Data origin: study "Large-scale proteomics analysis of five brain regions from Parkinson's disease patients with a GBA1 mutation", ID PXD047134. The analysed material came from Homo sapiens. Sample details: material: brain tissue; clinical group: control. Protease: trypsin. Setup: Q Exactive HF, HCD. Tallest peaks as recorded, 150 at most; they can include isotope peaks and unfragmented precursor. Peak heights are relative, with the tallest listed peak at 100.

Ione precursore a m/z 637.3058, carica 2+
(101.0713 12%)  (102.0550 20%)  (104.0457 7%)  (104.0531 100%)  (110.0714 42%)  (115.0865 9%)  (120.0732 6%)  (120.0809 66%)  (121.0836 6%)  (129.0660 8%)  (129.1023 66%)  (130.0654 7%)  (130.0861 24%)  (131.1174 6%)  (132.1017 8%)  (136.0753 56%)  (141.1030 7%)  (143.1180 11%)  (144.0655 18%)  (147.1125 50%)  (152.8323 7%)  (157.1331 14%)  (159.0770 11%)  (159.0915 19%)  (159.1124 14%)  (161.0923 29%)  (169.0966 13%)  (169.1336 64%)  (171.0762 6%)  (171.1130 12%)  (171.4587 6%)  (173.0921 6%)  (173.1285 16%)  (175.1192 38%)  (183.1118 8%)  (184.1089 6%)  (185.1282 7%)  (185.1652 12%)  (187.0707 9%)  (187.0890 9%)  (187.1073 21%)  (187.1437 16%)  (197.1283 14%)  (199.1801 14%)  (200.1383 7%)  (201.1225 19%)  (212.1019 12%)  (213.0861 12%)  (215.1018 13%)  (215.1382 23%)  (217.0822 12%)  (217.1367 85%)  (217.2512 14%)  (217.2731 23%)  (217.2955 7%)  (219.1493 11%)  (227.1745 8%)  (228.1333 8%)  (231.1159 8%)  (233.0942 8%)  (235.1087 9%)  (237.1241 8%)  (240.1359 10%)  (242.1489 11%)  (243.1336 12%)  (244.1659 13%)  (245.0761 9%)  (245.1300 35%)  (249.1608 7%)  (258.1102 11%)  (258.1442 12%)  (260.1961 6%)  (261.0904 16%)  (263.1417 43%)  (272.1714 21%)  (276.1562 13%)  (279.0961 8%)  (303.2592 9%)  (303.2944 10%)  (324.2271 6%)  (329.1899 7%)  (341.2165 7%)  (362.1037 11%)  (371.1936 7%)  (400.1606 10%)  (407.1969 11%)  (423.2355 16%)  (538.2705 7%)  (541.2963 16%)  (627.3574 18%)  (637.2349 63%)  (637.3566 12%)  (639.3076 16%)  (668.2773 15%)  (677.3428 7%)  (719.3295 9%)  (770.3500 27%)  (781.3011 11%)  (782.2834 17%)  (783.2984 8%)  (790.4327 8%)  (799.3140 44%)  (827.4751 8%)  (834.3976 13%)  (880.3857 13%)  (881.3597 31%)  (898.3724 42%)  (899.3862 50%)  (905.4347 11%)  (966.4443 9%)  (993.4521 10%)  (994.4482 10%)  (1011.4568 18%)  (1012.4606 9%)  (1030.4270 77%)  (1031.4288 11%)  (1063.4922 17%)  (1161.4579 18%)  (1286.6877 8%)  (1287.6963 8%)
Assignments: y1 132.1017, y2 263.1417, b6 668.2773, b7 799.3140, b7++ 400.1606, b9 1011.4568, y2-H2O 245.1300, b7-H2O 781.3011, b7-NH3 782.2834, b8-NH3 881.3597, b9-H2O 993.4521, a1 101.0713, immonium M 104.0531, immonium H 110.0714, b9-H2O M+1 994.4482, b9 M+1 1012.4606
Rank 1: QHSNSNMVIML
Match probability: 0.85
Runners-up: something else [0.15]
Error: +1.2 ppm
Backbone bonds with an ion: 4 of 10
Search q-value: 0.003
From protein: Ras-related protein Rab-2A (RAB2A, P61019)
Residues: 106-116
Organism: Homo sapiens
Peptide ends: one end was not made by the enzyme
Residues the ladder does not order: Q1-N6, V8-I9